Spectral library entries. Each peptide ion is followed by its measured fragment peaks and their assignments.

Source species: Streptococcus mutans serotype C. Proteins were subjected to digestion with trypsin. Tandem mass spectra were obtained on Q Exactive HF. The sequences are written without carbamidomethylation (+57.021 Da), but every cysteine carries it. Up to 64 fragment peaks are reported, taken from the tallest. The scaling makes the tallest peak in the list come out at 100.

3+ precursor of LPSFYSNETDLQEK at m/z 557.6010
mz[918.45]=9
mz[862.42]=7 y7
mz[844.40]=23 y7-H2O
mz[843.42]=7
mz[836.42]=7
mz[809.38]=12 b7
mz[744.47]=11
mz[733.37]=76 y6
mz[708.34]=8
mz[677.33]=11 b6-H2O
mz[656.34]=7
mz[637.32]=8
mz[632.32]=99 y5
mz[631.39]=10
mz[608.31]=12 b5
mz[580.31]=24 a5
mz[517.30]=56 y4
mz[496.24]=7
mz[495.22]=25 int PSFY
mz[467.23]=19
mz[445.24]=19 b4
mz[427.23]=10 b4-H2O
mz[417.25]=9 a4
mz[404.21]=27 y3
mz[387.19]=31 y3-NH3
mz[386.20]=30 y3-H2O
mz[357.17]=12 int DLQ
mz[332.16]=18 int PSF
mz[314.15]=11 int PSF-H2O
mz[303.69]=14
mz[303.65]=12
mz[283.14]=9
mz[280.16]=7 b3-H2O
mz[276.16]=32 y2
mz[258.14]=29 y2-H2O
mz[258.11]=22 int QE
mz[242.15]=10 int LQ
mz[240.13]=11
mz[235.11]=19 int SF
mz[228.13]=11
mz[217.31]=8
mz[217.29]=38
mz[217.08]=10 int TD
mz[216.10]=9
mz[215.14]=8
mz[211.14]=18 b2
mz[207.11]=11 int SF-CO
mz[201.12]=29
mz[200.14]=18
mz[187.14]=22
mz[185.09]=26 int PS
mz[185.06]=7
mz[183.15]=23 a2
mz[183.11]=9
mz[175.12]=24
mz[171.08]=8
mz[167.08]=21 int PS-H2O
mz[157.10]=24 int PS-CO
mz[147.11]=29 y1
mz[136.08]=100 Imm-Y
mz[130.09]=21 y1-NH3
mz[130.05]=9
mz[129.10]=77 y1-H2O
mz[120.08]=43 Imm-F
Probability correct: 99%

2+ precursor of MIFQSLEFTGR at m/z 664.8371
mz[1090.59]=5
mz[1084.54]=65 y9
mz[1055.57]=8
mz[1049.50]=5
mz[977.51]=6
mz[938.46]=5
mz[937.48]=32 y8
mz[920.44]=18 y8-NH3
mz[919.47]=6 y8-H2O
mz[809.41]=78 y7
mz[793.39]=5
mz[733.90]=16
mz[733.40]=14
mz[722.38]=26 y6
mz[609.30]=26 y5
mz[560.34]=5
mz[480.26]=22 y4
mz[385.24]=7
mz[376.22]=5
mz[363.17]=4 int FQS
mz[333.19]=7 y3
mz[300.16]=32
mz[293.11]=5
mz[282.18]=10
mz[276.13]=17 int FQ
mz[265.12]=5
mz[259.11]=6
mz[258.14]=5
mz[245.13]=39 b2
mz[243.13]=30 int LE
mz[233.16]=4
mz[217.14]=100 a2
mz[215.14]=30 int LE-CO
mz[183.15]=4
mz[175.12]=8 y1
mz[172.12]=29
mz[169.13]=6
mz[169.10]=8
mz[165.10]=16
mz[148.17]=4
mz[147.11]=4
mz[143.12]=6
mz[136.08]=27
mz[130.09]=6
mz[129.10]=16
mz[120.08]=53 Imm-F
mz[112.66]=4
mz[104.05]=8 Imm-M
mz[102.06]=6 Imm-E
Probability correct: 99%

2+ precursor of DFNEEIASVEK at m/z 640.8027
mz[1018.50]=19 y9
mz[965.49]=19
mz[914.48]=10
mz[904.46]=8 y8
mz[864.46]=9
mz[775.42]=17 y7
mz[757.40]=6 y7-H2O
mz[751.38]=24
mz[729.43]=5
mz[646.38]=26 y6
mz[638.29]=16
mz[533.29]=27 y5
mz[462.25]=19 y4
mz[303.70]=9
mz[263.10]=7 b2
mz[261.09]=7
mz[258.14]=8 y2-H2O
mz[240.13]=5
mz[235.11]=100 a2
mz[216.07]=5
mz[216.03]=8
mz[207.11]=5
mz[185.13]=5 int IA
mz[175.09]=5
mz[162.82]=5
mz[159.08]=8 int AS
mz[147.11]=9 y1
mz[136.08]=27
mz[130.09]=6 y1-NH3
mz[129.10]=27 y1-H2O
mz[120.08]=33 Imm-F
mz[101.07]=7
Probability correct: 99%

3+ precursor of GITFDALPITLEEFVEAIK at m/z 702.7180
mz[1388.75]=69 y12
mz[1179.61]=19
mz[1178.63]=74 y10
mz[1077.58]=28 y9
mz[964.50]=100 y8
mz[947.45]=16
mz[835.45]=73 y7
mz[706.41]=49 y6
mz[700.36]=15 b7-H2O
mz[587.28]=25 b6-H2O
mz[559.34]=19 y5
mz[530.26]=15
mz[460.28]=23 y4
mz[447.22]=18 int FDAL
mz[364.15]=49 int TFD
mz[334.14]=15 int FDA
mz[331.23]=22 y3
mz[312.19]=28 int PIT
mz[303.69]=58
mz[294.18]=47 int PIT-H2O
mz[272.16]=47 b3
mz[263.10]=26 int FD
mz[260.20]=16 y2
mz[254.15]=23 b3-H2O
mz[249.12]=14 int TF
mz[221.13]=60 int TF-CO
mz[217.00]=73
mz[215.14]=57 int IT
mz[211.14]=14 int LP
mz[187.14]=16 int IT-CO
mz[183.15]=54 int LP-CO
mz[171.11]=44 b2
mz[147.11]=18 y1
Probability correct: 99%